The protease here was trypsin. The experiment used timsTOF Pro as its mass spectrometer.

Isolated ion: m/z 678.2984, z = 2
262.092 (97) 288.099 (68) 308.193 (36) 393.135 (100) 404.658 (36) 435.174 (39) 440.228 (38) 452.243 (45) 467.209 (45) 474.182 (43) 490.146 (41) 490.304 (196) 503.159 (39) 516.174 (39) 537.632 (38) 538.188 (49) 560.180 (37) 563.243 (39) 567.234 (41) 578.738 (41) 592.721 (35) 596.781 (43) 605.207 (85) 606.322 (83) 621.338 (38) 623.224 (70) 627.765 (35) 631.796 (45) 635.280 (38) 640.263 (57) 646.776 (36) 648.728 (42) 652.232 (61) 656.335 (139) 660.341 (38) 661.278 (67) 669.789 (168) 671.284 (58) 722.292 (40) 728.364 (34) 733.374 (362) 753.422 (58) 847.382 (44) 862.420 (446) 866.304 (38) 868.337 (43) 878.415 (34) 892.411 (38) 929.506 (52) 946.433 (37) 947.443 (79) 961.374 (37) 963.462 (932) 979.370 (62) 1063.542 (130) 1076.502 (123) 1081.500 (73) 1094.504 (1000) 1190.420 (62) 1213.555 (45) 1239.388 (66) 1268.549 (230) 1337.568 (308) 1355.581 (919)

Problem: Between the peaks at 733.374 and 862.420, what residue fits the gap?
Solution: The interval measures 129.046 and matches glutamate (E), residue mass 129.043.

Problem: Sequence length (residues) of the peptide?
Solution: It has 11 residues.

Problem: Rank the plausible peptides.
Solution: SC[Propionamide]MTEQDLTEK
Est. probability: 90%

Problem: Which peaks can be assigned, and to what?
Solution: y6 (733.374); y7 (862.420); y8 (963.462); y9 (1094.504); y10 (1268.549); b5 (623.224); b7 (866.304); y8-NH3 (946.433); y9-H2O (1076.502); b5-H2O (605.207); b8-H2O (961.374); prec-NH3++ (669.789); prec (1355.581); TEQD internal (474.182)

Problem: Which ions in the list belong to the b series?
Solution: b5 and b7.